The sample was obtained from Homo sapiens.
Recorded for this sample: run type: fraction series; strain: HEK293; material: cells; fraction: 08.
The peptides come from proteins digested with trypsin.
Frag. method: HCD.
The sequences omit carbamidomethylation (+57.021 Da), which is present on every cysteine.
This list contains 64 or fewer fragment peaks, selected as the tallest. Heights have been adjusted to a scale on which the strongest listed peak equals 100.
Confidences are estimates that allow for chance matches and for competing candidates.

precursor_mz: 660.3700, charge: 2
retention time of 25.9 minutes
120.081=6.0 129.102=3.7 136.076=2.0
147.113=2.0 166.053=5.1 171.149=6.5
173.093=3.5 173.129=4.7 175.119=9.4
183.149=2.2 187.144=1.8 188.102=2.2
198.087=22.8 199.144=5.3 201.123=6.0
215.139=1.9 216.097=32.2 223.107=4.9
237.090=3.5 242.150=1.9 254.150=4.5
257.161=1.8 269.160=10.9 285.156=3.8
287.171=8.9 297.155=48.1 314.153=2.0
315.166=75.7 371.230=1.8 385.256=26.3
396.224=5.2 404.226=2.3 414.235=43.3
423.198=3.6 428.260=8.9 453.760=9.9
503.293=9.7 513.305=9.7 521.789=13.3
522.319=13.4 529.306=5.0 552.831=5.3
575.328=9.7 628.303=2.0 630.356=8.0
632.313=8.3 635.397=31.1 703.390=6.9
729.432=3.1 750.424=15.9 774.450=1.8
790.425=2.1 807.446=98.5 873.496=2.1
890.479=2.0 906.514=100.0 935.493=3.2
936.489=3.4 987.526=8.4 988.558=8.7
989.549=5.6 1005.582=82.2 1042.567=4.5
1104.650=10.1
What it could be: {"[Carbamyl]-ATVVVGDLHPLR": "very likely, 90%"}
Mass error: -7.8 ppm
Taxon: Homo sapiens
Measured neutral mass: 1318.725 Da
Stretches of unproven order: A1-T2, P10-L11
Labelled peaks: 906.51 -> y8, 807.45 -> y7, 1005.58 -> y9, 315.17 -> b3, 297.16 -> b3-H2O, 414.24 -> b4, 216.10 -> b2, 635.40 -> y5, 385.26 -> y3, 198.09 -> b2-H2O, 750.42 -> y6, 522.32 -> y4, 1104.65 -> y10, 453.76 -> y8++, 503.29 -> y9++, 513.31 -> b5, 175.12 -> y1, 287.17 -> a3, 988.56 -> y9-NH3, 171.15 -> int VV-CO, 201.12 -> int TV, 552.83 -> y10++, 199.14 -> int VV, 396.22 -> b4-H2O, 173.13 -> int TV-CO, 423.20 -> int GDLH, 936.49 -> b9 iso1, 935.49 -> b9, 404.23 -> y7++, 188.10 -> a2, 790.43 -> y7-NH3